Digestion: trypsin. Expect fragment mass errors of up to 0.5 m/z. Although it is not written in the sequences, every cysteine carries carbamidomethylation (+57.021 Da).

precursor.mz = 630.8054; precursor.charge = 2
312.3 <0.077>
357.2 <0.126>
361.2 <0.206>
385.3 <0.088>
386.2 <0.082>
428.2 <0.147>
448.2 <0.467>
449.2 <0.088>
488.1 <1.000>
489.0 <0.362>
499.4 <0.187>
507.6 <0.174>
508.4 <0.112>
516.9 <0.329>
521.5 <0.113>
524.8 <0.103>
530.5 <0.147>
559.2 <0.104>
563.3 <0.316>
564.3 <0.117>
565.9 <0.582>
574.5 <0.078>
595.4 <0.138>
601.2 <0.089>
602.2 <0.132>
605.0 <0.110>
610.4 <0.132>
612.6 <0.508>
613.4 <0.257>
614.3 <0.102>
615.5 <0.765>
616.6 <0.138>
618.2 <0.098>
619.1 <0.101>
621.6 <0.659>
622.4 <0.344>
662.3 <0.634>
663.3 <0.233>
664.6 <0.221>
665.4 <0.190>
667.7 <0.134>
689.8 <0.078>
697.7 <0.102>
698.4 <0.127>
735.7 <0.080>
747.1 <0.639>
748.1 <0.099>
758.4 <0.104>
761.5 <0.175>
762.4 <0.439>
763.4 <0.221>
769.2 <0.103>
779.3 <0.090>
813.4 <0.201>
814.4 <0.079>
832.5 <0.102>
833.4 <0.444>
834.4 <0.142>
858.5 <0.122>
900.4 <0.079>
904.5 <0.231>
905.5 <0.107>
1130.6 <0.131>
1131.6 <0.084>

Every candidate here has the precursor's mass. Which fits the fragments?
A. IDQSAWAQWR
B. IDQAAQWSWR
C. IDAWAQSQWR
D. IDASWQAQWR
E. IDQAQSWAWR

B

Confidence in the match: 99%
Peak labels: 621.6 is prec-H2O^2, 448.2 is y3, 833.4 is y6, 762.4 is y5, 516.9 is y8^2, 904.5 is y7, 763.4 is y5+i, 361.2 is y2, 813.4 is b7, 499.4 is b5, 428.2 is b4, 834.4 is y6+i, 610.4 is b6-NH3, 357.2 is b3, 905.5 is y7+i, 449.2 is y3+i, 900.4 is b8, 814.4 is b7+i, 574.5 is y9^2